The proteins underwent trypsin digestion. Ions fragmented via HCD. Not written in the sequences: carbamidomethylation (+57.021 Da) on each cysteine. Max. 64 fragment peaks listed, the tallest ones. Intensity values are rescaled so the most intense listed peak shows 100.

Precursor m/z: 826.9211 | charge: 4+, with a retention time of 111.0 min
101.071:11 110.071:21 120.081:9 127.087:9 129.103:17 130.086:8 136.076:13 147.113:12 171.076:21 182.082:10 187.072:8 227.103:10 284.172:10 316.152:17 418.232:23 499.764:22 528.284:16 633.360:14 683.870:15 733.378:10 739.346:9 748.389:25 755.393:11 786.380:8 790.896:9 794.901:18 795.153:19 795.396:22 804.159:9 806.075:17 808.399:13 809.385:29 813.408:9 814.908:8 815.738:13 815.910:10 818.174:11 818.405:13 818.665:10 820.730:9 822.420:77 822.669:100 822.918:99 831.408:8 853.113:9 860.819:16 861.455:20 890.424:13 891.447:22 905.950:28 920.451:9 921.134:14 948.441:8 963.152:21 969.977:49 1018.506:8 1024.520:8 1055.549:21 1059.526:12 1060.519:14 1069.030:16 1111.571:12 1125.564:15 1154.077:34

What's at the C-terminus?
Residue: lysine (K).

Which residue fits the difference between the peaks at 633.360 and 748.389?
The gap comes to 115.029. The residue that fits is aspartate (D), residue mass 115.027.

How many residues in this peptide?
Number of residues: 30.

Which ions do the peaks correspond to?
822.669 (parent-NH3++++); 822.918 (parent-NH3++++ isotope); 822.420 (parent-H2O++++); 969.977 (b17++); 1154.077 (b21++); 905.950 (b16++); 748.389 (y7+); 418.232 (y4+); 891.447 (b24+++); 499.764 (y9++); 963.152 (b26+++); 110.071 (imm(H)); 1055.549 (y10+); 861.455 (y8+); 129.103 (y1-H2O+); 316.152 (LDS internal); 1069.030 (b19++); 528.284 (y10++); 683.870 (y13++); 1125.564 (b20++); 1060.519 (b19-NH3++); 633.360 (y6+); 818.405 (y22+++); 147.113 (y1+); 101.071 (imm(Q)); 755.393 (b7+); 733.378 (b13++); 853.113 (b23+++); 920.451 (y17++); 790.896 (b14++); 1024.520 (b28+++); 1018.506 (b18++); 130.086 (y1-NH3+)

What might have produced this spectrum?
* (+42.01)-SSARTPLPTLNERDTEQPTLGHLDSKPSSK - confident